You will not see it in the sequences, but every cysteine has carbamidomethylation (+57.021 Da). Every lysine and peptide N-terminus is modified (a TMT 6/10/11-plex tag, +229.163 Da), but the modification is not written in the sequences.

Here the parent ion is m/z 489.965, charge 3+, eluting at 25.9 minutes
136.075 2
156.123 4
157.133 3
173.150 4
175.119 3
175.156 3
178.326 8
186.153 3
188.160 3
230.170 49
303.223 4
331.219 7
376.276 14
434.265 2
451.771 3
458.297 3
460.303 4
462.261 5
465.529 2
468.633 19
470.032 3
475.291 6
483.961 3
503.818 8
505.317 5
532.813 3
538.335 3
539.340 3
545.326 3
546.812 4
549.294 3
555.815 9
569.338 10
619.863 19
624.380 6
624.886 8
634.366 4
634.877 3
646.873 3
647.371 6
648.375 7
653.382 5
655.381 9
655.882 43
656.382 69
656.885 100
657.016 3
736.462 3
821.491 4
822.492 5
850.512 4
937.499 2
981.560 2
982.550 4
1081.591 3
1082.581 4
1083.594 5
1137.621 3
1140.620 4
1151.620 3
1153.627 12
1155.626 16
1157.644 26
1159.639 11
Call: TMSGKEK
Confidence in the match: 90%
Mods: only the fixed ones; Chemical formula: C55[13C]12H117N12[15N]3O18S; Calculated monoisotopic mass: 1466.8735 Da; Share of listed intensity explained: 20%; Bond coverage: 5 of 6; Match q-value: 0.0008; Protein: High mobility group protein B3 (HMGB3, O15347); Precursor neutral mass: 1466.873 Da; Order taken from the database: G4-K5
Ions assigned: {"y1": 376.276, "y2": 505.317, "y4(2+)": 460.303, "y5(2+)": 503.818, "y6(2+)": 569.338, "b1": 331.219, "b2": 462.261, "b3": 549.294, "b6(2+)": 546.812, "a1": 303.223, "a2": 434.265, "precursor-18(3+)": 483.961, "intact tag": 230.170}

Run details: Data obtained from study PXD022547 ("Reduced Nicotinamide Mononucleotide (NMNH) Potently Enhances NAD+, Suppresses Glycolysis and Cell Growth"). The analysed material came from Homo sapiens. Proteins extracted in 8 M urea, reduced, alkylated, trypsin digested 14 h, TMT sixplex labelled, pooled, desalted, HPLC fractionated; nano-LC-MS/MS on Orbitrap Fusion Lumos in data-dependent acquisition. Sample details: material: cultured cells. The proteins underwent trypsin digestion. Instrument = Orbitrap Fusion Lumos; fragmentation = HCD.